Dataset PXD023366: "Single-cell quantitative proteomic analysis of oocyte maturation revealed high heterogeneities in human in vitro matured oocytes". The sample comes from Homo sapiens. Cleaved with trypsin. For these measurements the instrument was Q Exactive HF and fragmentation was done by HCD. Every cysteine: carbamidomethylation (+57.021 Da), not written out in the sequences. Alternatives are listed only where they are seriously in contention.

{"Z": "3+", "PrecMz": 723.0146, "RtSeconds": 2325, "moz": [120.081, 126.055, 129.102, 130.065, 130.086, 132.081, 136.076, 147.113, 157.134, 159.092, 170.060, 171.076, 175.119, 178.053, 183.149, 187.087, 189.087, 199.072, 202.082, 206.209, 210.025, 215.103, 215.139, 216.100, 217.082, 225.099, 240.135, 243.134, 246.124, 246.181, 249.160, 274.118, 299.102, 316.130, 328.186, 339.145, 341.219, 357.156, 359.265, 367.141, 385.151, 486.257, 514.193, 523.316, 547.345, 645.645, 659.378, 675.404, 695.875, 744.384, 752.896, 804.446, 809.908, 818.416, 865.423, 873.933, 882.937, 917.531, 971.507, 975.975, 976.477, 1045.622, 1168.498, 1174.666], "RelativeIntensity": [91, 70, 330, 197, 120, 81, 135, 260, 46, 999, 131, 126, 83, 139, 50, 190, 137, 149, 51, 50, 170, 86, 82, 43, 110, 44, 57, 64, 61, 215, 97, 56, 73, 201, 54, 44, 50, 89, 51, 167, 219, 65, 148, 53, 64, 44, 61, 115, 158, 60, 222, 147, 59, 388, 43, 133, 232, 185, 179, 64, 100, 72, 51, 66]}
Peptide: ESWEMNSEEKLEQSTIVK, firm
Theoretical neutral mass: 2166.0151 Da | Error: +3.2 ppm | Share of listed intensity explained: 66% | Bonds covered: 14 of 17 | Order not fixed by the main ion series: E1-S2, S7-E8, S14-T15
Peak labels: 129.102 (y1-H2O) | 130.086 (y1-NH3) | 147.113 (y1) | 159.092 (Imm-W) | 189.087 (a2) | 199.072 (b2-H2O) | 202.082 (internal NS) | 215.139 (internal TI) | 217.082 (b2) | 243.134 (internal LE) | 246.124 (internal SW-CO) | 246.181 (y2) | 274.118 (internal SW) | 316.130 (internal WE) | 359.265 (y3) | 385.151 (b3-H2O) | 514.193 (b4-H2O) | 523.316 (y9++) | 547.345 (y5) | 675.404 (y6) | 695.875 (y12++) | 744.384 (y13-NH3++) | 752.896 (y13++) | 804.446 (y7) | 809.908 (y14-NH3++) | 818.416 (y14++) | 873.933 (y15-H2O++) | 882.937 (y15++) | 917.531 (y8) | 975.975 (y16++) | 976.477 (y16++ iso1) | 1045.622 (y9) | 1174.666 (y10)